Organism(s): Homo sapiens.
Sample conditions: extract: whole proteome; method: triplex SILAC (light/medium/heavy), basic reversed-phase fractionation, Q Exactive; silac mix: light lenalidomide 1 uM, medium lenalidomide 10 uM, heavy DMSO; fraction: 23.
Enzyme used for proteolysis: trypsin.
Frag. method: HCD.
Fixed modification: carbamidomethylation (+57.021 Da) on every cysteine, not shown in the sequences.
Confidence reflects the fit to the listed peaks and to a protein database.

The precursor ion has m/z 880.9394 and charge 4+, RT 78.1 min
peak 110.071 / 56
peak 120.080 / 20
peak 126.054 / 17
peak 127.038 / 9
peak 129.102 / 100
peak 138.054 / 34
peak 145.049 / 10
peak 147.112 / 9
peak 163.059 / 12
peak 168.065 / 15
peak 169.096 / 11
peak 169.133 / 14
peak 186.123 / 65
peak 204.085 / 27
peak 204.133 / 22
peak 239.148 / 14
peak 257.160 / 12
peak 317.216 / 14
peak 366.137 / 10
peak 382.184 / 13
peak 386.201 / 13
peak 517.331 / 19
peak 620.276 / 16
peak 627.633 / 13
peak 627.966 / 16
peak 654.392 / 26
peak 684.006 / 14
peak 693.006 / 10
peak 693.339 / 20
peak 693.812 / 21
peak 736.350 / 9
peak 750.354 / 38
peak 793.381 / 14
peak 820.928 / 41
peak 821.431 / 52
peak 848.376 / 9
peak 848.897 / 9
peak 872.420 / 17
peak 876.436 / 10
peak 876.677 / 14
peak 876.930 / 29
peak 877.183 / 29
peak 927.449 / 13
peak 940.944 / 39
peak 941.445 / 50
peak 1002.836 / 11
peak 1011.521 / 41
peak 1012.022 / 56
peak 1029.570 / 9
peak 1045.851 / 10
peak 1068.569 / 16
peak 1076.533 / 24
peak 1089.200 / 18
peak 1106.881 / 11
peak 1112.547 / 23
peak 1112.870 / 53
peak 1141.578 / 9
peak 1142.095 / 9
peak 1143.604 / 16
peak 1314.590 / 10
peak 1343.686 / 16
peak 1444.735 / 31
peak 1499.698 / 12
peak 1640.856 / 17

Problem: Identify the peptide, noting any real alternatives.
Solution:
#1 GKAESDEEKQHFIPFHPVTAENDFLHSLLGK (0.99)

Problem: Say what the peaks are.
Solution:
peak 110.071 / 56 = Imm-H
peak 120.080 / 20 = b3-H2O^2+
peak 126.054 / 17 = ?
peak 127.038 / 9 = ?
peak 129.102 / 100 = y1-H2O
peak 138.054 / 34 = ?
peak 145.049 / 10 = ?
peak 147.112 / 9 = y1
peak 163.059 / 12 = ?
peak 168.065 / 15 = ?
peak 169.096 / 11 = b2-NH3
peak 169.133 / 14 = ?
peak 186.123 / 65 = b2
peak 204.085 / 27 = ?
peak 204.133 / 22 = y2
peak 239.148 / 14 = b3-H2O
peak 257.160 / 12 = b3
peak 317.216 / 14 = y3
peak 366.137 / 10 = ?
peak 382.184 / 13 = int(PFH)
peak 386.201 / 13 = b4
peak 517.331 / 19 = y5
peak 620.276 / 16 = b11^2+
peak 627.633 / 13 = b16^3+
peak 627.966 / 16 = b16^3+ M+1
peak 654.392 / 26 = y6
peak 684.006 / 14 = ?
peak 693.006 / 10 = b18^3+
peak 693.339 / 20 = b18^3+ M+1
peak 693.812 / 21 = b12^2+
peak 736.350 / 9 = ?
peak 750.354 / 38 = b13^2+
peak 793.381 / 14 = b21^3+
peak 820.928 / 41 = y15^2+
peak 821.431 / 52 = y15^2+ M+1
peak 848.376 / 9 = ?
peak 848.897 / 9 = ?
peak 872.420 / 17 = b15^2+
peak 876.436 / 10 = parent-H2O^4+
peak 876.677 / 14 = parent-NH3^4+
peak 876.930 / 29 = parent-NH3^4+ M+1
peak 877.183 / 29 = parent-NH3^4+ M+2
peak 927.449 / 13 = ?
peak 940.944 / 39 = b16^2+
peak 941.445 / 50 = b16^2+ M+1
peak 1002.836 / 11 = ?
peak 1011.521 / 41 = y18^2+
peak 1012.022 / 56 = y18^2+ M+1
peak 1029.570 / 9 = y9
peak 1045.851 / 10 = y27^3+
peak 1068.569 / 16 = ?
peak 1076.533 / 24 = ?
peak 1089.200 / 18 = ?
peak 1106.881 / 11 = ?
peak 1112.547 / 23 = y29^3+
peak 1112.870 / 53 = ?
peak 1141.578 / 9 = ?
peak 1142.095 / 9 = ?
peak 1143.604 / 16 = y10
peak 1314.590 / 10 = ?
peak 1343.686 / 16 = y12
peak 1444.735 / 31 = y13
peak 1499.698 / 12 = b13
peak 1640.856 / 17 = y15